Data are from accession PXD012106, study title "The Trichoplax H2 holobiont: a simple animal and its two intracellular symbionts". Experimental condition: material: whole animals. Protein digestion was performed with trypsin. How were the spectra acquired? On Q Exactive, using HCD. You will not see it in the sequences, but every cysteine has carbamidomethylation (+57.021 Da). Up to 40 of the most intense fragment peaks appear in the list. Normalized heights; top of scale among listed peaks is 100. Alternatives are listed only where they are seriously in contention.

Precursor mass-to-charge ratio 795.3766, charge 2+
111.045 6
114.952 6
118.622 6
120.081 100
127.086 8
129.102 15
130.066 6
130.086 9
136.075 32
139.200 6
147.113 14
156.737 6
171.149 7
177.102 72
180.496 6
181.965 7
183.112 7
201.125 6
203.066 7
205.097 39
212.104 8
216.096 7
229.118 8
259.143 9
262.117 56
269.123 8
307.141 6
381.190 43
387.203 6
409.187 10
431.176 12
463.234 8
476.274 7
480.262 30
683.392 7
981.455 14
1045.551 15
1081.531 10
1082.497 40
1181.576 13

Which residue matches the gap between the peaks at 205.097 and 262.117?
It works out to 57.020, which fits glycine (G) (residue mass 57.021).

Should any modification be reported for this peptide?
No modifications to list.

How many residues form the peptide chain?
14 residues in total.

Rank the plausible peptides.
GFGFVTFENDETVK (prob. 99%)

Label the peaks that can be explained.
{"120.081": "F immonium", "129.102": "y1-H2O", "130.086": "y1-NH3", "147.113": "y1", "177.102": "a2", "183.112": "int VT-H2O", "201.125": "int VT", "205.097": "b2", "262.117": "b3", "381.190": "a4", "409.187": "b4", "476.274": "y4", "981.455": "y8", "1082.497": "y9", "1181.576": "y10"}

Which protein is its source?
RRM domain-containing protein (TRIADDRAFT_54175, B3RRB5, Trichoplax adhaerens), residues 143 to 156.

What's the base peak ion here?
m/z: 120.081 | Ion: F immonium | Description: the immonium ion of phenylalanine